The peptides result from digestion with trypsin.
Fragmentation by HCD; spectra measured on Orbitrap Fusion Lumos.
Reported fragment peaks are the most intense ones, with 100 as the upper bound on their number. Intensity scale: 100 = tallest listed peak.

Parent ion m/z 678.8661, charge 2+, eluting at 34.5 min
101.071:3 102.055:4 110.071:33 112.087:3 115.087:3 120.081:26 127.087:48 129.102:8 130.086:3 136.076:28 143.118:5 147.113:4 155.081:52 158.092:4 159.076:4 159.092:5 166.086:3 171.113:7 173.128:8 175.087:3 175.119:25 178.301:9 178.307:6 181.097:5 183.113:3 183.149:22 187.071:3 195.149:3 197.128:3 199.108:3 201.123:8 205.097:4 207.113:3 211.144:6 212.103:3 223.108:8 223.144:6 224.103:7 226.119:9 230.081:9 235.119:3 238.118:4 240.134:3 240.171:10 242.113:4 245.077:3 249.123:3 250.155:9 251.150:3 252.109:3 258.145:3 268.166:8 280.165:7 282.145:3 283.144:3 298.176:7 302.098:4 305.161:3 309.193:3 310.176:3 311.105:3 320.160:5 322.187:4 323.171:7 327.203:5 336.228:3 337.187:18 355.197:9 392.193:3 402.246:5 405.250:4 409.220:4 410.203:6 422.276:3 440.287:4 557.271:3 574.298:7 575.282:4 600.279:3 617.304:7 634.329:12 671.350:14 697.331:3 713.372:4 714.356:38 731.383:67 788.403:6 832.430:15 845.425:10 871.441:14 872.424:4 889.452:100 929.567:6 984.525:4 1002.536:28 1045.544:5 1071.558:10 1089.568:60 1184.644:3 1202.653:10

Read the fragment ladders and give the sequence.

The precursor ion (m/z 678.8661, charge 2+) has a neutral mass of 1355.718 Da.

y ions read from the C-terminal end; the starting point is water plus a proton (19.018):
y1 175.119: +156.101 = R
y2 322.187: +147.068 = F
y3 409.220: +87.033 = S
y5 634.329: +225.109 = a gap, perhaps P + Q
y6 731.383: +97.054 = P
y7 832.430: +101.047 = T
y8 889.452: +57.022 = G
y9 1002.536: +113.084 = L/I
y10 1089.568: +87.032 = S
y11 1202.653: +113.085 = L/I
From the final y ion to the whole peptide (MH+): 154.07 = a gap, perhaps G + P

b ions read from the N-terminal end; the starting point is a proton (1.007):
b2 155.081: +154.074 = a gap, perhaps G + P
b3 268.166: +113.085 = L/I
b4 355.197: +87.031 = S

Partial sequence: <154.074>LSLGTP<225.109>SFR. I and L are not distinguished.

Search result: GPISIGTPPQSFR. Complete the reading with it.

- GP: calculated 154.074, observed 154.074
- PQ: calculated 225.111, observed 225.109
Total: 1355.720 Da calculated, 1355.718 Da from the precursor.

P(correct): 99%
Peaks accounted for: immonium Q 101.07, immonium R-17 112.09, immonium F 120.08, a2 127.09, internal IG-28 143.12, b2 155.08, y1-17 158.09, internal GT 159.08, internal IG 171.11, internal IS-28 173.13, y1 175.12, internal TP-18 181.10, internal IS-18 183.11, internal PI-28 183.15, internal TP 199.11, internal IS 201.12, internal PI 211.14, internal PQ 226.12, internal SIG-18 240.13, a3 240.17, b3-18 250.16, internal SIG 258.15, b3 268.17, internal PIS-18 280.17, internal PIS 298.18, y2-17 305.16, y2 322.19, internal PPQ 323.17, a4 327.20, b4-18 337.19, b4 355.20, y3-17 392.19, y3 409.22, internal PPQS 410.20, internal PPQSF 557.27, y5-17 617.30, y5 634.33, y6-18 713.37, y6-17 714.36, y6 731.38, y7 832.43, y8-18 871.44, y8-17 872.42, y8 889.45, y9-18 984.53, y9 1002.54, y10-18 1071.56, y10 1089.57, y11-18 1184.64, y11 1202.65